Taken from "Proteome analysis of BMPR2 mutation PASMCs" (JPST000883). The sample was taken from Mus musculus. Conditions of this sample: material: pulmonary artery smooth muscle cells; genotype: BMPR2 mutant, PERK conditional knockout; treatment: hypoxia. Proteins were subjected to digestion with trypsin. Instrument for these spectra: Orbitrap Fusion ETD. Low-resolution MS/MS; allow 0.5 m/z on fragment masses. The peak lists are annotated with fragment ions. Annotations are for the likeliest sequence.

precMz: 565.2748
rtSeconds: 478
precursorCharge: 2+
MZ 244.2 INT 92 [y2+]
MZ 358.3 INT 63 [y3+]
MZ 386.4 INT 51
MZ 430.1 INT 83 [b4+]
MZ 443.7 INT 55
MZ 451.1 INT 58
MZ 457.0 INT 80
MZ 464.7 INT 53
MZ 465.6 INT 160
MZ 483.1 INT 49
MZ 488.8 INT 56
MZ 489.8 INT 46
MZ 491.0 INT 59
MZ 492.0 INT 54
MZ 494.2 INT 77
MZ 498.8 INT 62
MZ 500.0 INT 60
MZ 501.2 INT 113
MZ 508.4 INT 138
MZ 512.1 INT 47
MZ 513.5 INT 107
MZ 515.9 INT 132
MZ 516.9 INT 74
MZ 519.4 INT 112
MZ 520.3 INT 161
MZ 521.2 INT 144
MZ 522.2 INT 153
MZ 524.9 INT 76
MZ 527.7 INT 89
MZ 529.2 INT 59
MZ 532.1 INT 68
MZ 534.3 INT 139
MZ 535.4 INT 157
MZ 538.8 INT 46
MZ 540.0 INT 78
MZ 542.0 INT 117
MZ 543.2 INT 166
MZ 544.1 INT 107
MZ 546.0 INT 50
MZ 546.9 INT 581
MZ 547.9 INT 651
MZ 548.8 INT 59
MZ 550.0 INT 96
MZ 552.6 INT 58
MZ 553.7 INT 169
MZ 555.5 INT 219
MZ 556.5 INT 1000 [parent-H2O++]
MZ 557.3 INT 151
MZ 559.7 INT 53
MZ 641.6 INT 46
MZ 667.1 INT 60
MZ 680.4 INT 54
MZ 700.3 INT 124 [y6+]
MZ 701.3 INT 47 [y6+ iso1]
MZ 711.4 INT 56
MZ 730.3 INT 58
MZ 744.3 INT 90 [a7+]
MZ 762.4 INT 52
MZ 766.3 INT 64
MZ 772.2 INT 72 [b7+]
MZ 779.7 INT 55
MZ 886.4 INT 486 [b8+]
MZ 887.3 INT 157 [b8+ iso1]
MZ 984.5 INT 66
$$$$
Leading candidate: GRSEPNMNPK (firm)
PTMs: none | Precursor error: +0.4 ppm | Matched intensity: 28% | Protein: Myoferlin (Myof, Q69ZN7) | Location: 1973-1982 | Species: Mus musculus | Residues whose order the peaks leave open: G1-E4, P5-M7, P9-K10